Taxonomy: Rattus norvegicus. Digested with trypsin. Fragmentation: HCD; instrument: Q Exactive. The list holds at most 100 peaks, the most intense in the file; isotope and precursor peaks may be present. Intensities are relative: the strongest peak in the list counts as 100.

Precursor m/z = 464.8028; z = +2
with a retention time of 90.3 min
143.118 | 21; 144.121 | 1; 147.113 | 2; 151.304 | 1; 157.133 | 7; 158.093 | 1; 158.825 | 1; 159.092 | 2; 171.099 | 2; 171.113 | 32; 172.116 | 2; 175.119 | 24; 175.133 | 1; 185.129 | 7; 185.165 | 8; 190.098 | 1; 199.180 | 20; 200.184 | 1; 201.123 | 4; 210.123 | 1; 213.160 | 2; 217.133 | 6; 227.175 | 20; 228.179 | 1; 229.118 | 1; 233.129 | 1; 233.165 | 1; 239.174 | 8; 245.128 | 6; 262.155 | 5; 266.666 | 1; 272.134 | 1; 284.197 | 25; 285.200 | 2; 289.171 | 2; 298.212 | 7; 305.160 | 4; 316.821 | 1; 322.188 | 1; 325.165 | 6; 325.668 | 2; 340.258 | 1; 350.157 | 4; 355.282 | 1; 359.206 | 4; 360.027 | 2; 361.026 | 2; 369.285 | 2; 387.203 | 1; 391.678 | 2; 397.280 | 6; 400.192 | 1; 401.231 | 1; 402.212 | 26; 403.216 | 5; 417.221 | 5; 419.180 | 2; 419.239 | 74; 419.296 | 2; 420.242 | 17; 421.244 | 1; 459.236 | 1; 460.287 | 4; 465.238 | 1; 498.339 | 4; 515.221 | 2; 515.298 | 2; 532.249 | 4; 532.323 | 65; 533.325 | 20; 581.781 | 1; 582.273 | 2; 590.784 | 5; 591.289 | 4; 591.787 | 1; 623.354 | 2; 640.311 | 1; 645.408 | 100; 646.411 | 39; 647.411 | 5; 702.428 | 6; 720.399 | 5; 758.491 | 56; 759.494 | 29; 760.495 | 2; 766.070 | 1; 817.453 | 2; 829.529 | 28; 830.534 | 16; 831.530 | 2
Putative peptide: VAILIPFR (good)
Monoisotopic mass: 927.5906 Da; Precursor mass error: +0.5 ppm; Explained intensity: 85%; Backbone bonds with an ion: 7 of 7; Order taken from the database: none
Fragment matches: a2 = 143.118, a2 isotope = 144.121, AI-CO internal = 157.133, y1-NH3 = 158.093, b2 = 171.113, b2 isotope = 172.116, y1 = 175.119, AI internal = 185.129, IL-CO internal = 199.180, IL-CO internal isotope = 200.184, PF-CO internal = 217.133, IL internal = 227.175, IL internal isotope = 228.179, PF internal = 245.128, y4^2 = 266.666, b3 = 284.197, b3 isotope = 285.200, AIL internal = 298.212, y2-NH3 = 305.160, y2 = 322.188, ILI internal = 340.258, a4 = 369.285, b4 = 397.280, y3-H2O = 401.231, y3-NH3 = 402.212, y3-NH3 isotope = 403.216, y3 = 419.239, y3 isotope = 420.242, y3 2nd isotope = 421.244, y4-NH3 = 515.298, y4 = 532.323, y4 isotope = 533.325, y5 = 645.408, y5 isotope = 646.411, y5 2nd isotope = 647.411, y6 = 758.491, y6 isotope = 759.494, y6 2nd isotope = 760.495, y7 = 829.529, y7 isotope = 830.534, y7 2nd isotope = 831.530